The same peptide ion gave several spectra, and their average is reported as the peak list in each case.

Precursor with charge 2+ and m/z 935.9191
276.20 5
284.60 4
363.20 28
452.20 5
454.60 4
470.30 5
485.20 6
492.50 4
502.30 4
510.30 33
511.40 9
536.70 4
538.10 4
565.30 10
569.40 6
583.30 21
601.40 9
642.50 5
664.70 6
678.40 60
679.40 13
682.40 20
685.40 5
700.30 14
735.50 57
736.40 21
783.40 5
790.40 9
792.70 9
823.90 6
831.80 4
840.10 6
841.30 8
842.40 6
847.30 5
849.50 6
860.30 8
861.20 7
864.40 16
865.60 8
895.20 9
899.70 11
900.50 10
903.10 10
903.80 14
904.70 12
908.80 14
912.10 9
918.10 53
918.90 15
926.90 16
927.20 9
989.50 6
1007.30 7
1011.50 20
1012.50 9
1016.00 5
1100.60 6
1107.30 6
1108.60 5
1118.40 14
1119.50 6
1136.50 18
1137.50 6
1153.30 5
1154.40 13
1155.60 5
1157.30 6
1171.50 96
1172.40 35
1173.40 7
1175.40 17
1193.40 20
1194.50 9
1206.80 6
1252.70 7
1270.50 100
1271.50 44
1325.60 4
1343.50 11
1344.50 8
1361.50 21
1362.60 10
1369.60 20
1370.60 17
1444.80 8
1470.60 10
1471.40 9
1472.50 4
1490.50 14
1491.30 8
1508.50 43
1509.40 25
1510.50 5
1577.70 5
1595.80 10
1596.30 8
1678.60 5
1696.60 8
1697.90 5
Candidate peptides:
* GDDLTVVC[Carbamidomethyl]M[Oxidation]EGPAFSTR [firm, 99%]
PTMs: carbamidomethylation on C8 and oxidation on M9 | Elemental formula: C77H123N21O29S2 | Share of listed intensity explained: 71% | Order not shown by the fragments: G1-L4, P12-A13
Peak labels:
y_11	1270.50
y_10	1171.50
y_6	678.40
y_7	735.50
y_11+i	1271.50
b_14	1508.50
y_10+i	1172.40
y_4	510.30
y_3	363.20
b_14+i	1509.40
b_13	1361.50
b_6-H2O	583.30
y_7+i	736.40
b_7-H2O	682.40
y_9	1011.50
y_12	1369.60
b_11	1193.40
b_10	1136.50
b_11-H2O	1175.40
y_12+i	1370.60
y_8	864.40
parent-H2O^2	926.90
b_10-H2O	1118.40
b_7	700.30
y_10-NH3	1154.40
y_6+i	679.40
b_13-H2O	1343.50
b_13+i	1362.60
y_13	1470.60
b_15	1595.80
b_11+i	1194.50
b_6	601.40
y_9+i	1012.50
y_13+i	1471.40
y_4+i	511.40
b_16	1696.60
b_8	860.30
b_13-H2O+i	1344.50
y_8+i	865.60
b_9	1007.30
b_9-H2O	989.50
b_5-NH3	485.20
b_10+i	1137.50
b_10-H2O+i	1119.50
y_10-NH3+i	1155.60
b_15-H2O	1577.70
y_2	276.20
y_14-H2O^2	783.40
y_12^2	685.40
y_8-NH3	847.30
b_5	502.30

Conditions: This sample is of Schizosaccharomyces pombe origin. Tandem mass spectra were obtained by CID. MS2 resolution: low (0.5 m/z tolerance).